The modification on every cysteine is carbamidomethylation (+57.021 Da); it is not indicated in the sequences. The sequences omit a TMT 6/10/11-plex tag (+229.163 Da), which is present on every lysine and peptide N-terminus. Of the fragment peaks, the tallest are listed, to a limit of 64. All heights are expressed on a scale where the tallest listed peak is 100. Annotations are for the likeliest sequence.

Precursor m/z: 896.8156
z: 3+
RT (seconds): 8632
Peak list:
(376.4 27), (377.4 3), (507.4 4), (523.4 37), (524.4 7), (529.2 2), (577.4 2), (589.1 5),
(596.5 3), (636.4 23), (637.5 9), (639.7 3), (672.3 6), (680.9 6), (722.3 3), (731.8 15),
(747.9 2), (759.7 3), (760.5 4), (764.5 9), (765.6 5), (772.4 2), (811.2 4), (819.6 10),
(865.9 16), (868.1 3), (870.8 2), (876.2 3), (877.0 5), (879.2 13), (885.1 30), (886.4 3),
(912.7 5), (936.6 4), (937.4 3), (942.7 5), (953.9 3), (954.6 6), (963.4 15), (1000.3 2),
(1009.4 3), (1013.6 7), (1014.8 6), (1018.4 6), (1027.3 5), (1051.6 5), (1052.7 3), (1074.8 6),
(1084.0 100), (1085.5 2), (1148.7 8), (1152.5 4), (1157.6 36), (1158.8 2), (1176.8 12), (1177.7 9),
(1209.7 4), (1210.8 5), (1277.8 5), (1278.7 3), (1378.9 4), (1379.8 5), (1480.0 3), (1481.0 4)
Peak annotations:
y1+ +K: 376.4
y2+ +F: 523.4
y3+ +L: 636.4
y4+ +Q: 764.5
y6+ +AT: 936.6
y7+ +D: 1051.6
y9+ +GT: 1209.7
b4+: 772.4
b6+ +QL: 1013.6
b7+ +Y: 1176.8
b8+ +T: 1277.8
b9+ +T: 1378.9
b12++ +TGT: 819.6
b13++ +D: 877.0
b14++ +A: 912.7
b15++ +T: 963.4
b17++ +QL: 1084.0
b9-H2O++: 680.9
b10-H2O++ or b10-NH3++: 731.8
y1+ isotope: 377.4
y2+ isotope: 524.4
y3+ isotope: 637.5
y4+ isotope: 765.6
y6+ isotope: 937.4
b6+ isotope: 1014.8
y7+ isotope: 1052.7
b7+ isotope: 1177.7
b8+ isotope: 1278.7
Rank 1: WINEQLYTTTGTDATQLFK (prob. 0.99)
Explained intensity: 61% | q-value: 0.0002 | Source protein: Ribosomal RNA-processing protein 8 (PAPYR_6033, A0ABQ8UG42) | Position in protein: 113-131 | Measured neutral mass: 2687.425 Da

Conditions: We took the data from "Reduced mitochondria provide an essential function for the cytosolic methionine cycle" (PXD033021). The sample comes from Paratrimastix pyriformis. Conditions of this sample: material: cells; tmt channels: differential centrifugation subcellular fractions (LOPIT). Peptides were generated by digestion with trypsin. Peptides were fragmented with CID and the spectra were recorded on Orbitrap Fusion. Low-resolution MS/MS; allow 0.5 m/z on fragment masses.